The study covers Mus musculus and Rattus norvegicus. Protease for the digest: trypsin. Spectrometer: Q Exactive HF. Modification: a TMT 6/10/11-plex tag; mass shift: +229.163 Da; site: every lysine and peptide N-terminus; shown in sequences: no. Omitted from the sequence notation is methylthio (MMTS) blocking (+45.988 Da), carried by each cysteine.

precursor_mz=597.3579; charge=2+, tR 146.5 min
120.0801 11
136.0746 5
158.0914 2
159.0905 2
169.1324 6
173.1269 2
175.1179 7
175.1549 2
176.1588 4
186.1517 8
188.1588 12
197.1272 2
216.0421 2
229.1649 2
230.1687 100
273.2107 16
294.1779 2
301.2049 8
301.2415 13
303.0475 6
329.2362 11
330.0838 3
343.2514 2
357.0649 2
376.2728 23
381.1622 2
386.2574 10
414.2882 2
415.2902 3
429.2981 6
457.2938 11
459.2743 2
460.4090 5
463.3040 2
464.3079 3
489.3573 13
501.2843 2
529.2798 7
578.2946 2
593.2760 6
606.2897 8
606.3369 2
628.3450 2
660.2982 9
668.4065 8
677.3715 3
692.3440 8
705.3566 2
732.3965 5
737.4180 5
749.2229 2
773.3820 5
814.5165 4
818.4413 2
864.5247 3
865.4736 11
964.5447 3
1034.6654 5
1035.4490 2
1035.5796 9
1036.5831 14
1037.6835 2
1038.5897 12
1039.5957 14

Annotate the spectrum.
230.17: whole tag, 376.27: y1, 301.24: a1, 489.36: y2, 457.29: b3, 329.24: b1, 865.47: y6, 386.26: b2, 606.29: b4, 429.30: a3, 737.42: y4, 705.36: b5, 818.44: b6, 578.29: a4

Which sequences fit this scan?
VGACVLK
Assignment confidence: 99%

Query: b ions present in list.
b1, b2, b3, b4, b5 and b6.

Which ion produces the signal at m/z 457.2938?
What appears at m/z 457.2938 is b3, namely the first 3 residues (VGA), charge 1+.

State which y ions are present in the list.
y1, y2, y4 and y6.

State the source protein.
Prostamide/prostaglandin F synthase (Prxl2b, Q9DB60, Mus musculus), residues 9 to 15 (other genes whose proteins hold it: 1).